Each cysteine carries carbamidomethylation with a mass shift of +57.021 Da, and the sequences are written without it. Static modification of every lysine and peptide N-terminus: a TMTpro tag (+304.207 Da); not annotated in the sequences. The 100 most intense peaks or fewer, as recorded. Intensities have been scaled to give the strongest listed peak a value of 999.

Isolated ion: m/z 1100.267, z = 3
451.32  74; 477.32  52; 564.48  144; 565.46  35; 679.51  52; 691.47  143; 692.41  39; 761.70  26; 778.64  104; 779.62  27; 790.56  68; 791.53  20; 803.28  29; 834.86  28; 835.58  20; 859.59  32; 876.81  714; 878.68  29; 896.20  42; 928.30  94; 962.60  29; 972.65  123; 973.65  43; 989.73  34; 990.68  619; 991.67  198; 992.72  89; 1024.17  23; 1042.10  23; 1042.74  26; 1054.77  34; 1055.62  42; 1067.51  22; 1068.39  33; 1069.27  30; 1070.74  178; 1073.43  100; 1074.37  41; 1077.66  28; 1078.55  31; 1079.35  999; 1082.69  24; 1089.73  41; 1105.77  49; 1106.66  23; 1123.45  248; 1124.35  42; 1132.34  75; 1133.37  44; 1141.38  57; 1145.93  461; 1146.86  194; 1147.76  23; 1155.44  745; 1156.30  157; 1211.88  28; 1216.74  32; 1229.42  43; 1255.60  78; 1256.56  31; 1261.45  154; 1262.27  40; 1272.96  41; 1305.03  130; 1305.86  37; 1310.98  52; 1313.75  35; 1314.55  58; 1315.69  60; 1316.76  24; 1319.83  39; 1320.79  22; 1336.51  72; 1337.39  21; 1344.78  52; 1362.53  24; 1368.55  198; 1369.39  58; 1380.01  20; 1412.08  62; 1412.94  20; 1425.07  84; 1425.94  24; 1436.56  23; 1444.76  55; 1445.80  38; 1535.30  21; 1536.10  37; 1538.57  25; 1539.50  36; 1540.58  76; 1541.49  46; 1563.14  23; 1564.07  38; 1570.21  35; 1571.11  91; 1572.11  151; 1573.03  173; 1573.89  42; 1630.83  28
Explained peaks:
* 451.32 = y1 +K
* 564.48 = y2 +I
* 679.51 = y3 +D
* 778.64 = y4 +V
* 1089.73 = y7 +VPD
* 928.30 = y11^2
* 1211.88 = y16^2
* 1305.03 = y18^2 +VS
* 1362.53 = y19^2 +D
* 477.32 = b2 +GD
* 691.47 = b4 +VD
* 790.56 = b5 +V
* 1216.74 = b9
* 1444.76 = b11 +VE
* 1630.83 = b13 +GE
* 1105.77 = b15^2 +M[Oxidation]K
* 1261.45 = b18^2 +VPD
* 1368.55 = b20^2 +VD
* 1425.07 = b21^2 +I
* 859.59 = b6-18
* 972.65 = b7-18 or y6-18
* 990.68 = y6 or b7
* 1155.44 = y15^2 or b16^2
* 565.46 = y2 13C
* 692.41 = b4 13C
* 779.62 = y4 13C
* 791.53 = b5 13C
* 1445.80 = b11 13C
Candidate: GDVDVSLPEVEGEM[Oxidation]KVPDVDIK
Reliability: 0.99
Matched intensity: 35%
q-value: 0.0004
From protein: Neuroblast differentiation-associated protein AHNAK (AHNAK, Q09666)

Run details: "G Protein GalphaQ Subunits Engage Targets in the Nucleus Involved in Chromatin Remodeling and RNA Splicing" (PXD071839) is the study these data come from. The sample material stems from Homo sapiens. The sample: strain: HEK293A; material: cells; extract: streptavidin pulldown of biotinylated proteins; multiplexed conditions: Galphaq(Q209L)-TurboID, Galphaq(wild type)-TurboID, TurboID-CaaX control. Proteolysis was carried out with trypsin. Instrument: Orbitrap Fusion (fragmentation by CID). MS2 resolution: low (0.5 m/z tolerance).